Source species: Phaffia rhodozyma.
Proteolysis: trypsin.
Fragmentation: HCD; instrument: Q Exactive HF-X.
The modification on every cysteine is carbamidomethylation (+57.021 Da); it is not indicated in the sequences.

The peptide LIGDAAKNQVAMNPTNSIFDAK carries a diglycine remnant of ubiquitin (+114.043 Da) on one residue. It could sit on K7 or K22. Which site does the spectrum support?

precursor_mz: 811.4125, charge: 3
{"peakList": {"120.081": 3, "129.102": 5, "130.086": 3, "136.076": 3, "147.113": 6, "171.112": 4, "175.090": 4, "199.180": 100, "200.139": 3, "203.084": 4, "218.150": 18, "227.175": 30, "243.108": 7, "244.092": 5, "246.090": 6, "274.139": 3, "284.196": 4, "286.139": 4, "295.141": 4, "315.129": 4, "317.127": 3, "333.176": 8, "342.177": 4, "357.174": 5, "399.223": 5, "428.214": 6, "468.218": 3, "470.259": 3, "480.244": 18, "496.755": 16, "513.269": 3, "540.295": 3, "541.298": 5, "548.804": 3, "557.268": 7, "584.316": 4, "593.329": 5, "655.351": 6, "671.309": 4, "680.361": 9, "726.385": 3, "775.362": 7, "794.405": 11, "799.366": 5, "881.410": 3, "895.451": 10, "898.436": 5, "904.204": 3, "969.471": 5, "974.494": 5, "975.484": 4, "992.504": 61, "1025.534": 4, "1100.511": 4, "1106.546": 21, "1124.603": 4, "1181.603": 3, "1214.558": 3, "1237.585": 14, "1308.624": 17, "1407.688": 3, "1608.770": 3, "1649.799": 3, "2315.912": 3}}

Evidence: y2 at 218.150, y4 at 480.244 and y9 at 992.504. Fits K7. Does not fit K22. The modification is located at K7, i.e. LIGDAAK(gg)NQVAMNPTNSIFDAK.

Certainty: confident
Assigned peaks:
mz,ion
120.081,Imm-F
129.102,y1-H2O
130.086,y1-NH3
147.113,y1
171.112,int(IG)
175.090,int(AM-CO)
199.180,a2
200.139,y2-H2O
203.084,int(AM)
218.150,y2
227.175,b2
243.108,int(NQ)
244.092,int(GDA)
246.090,int(MN)
284.196,b3
286.139,int(IGD)
315.129,int(GDAA)
317.127,int(AMN)
333.176,y3
342.177,int(NQV)
357.174,int(IGDA)
399.223,b4
470.259,b5
480.244,y4
496.755,y9(2+)
513.269,b9(2+)
541.298,b6
584.316,int(K(gg)NQV)
593.329,y5
680.361,y6
794.405,y7
895.451,y8
974.494,y9-H2O
975.484,y9-NH3
992.504,y9
1025.534,b9
1106.546,y10
1124.603,b10
1237.585,y11
1308.624,y12
1407.688,y13
1649.799,y15